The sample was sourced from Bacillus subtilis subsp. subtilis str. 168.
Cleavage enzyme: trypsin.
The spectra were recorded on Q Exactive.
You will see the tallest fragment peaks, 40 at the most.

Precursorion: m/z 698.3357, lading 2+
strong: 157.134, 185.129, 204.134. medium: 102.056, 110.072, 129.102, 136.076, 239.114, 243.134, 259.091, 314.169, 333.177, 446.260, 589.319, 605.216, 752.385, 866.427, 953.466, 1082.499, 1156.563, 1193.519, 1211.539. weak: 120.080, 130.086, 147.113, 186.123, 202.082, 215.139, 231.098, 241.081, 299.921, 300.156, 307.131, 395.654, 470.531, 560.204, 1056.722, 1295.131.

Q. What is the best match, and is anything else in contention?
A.
- ALEESNYE[+14.0157]LEGK (fairly confident, 90%)

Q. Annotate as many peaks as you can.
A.
m/z 102.056: imm(E)
m/z 129.102: y1-H2O
m/z 130.086: y1-NH3
m/z 136.076: imm(Y)
m/z 147.113: y1
m/z 157.134: a2
m/z 185.129: b2
m/z 186.123: y2-H2O
m/z 202.082: int(SN)
m/z 204.134: y2
m/z 215.139: int(LE-CO)
m/z 231.098: int(EE-CO)
m/z 241.081: int(EE-H2O)
m/z 243.134: int(LE)
m/z 259.091: int(EE)
m/z 300.156: int(LEG)
m/z 307.131: int(YE[+14.0157])
m/z 314.169: b3
m/z 333.177: y3
m/z 446.260: y4
m/z 589.319: y5
m/z 752.385: y6
m/z 866.427: y7
m/z 953.466: y8
m/z 1082.499: y9
m/z 1193.519: y10-H2O
m/z 1211.539: y10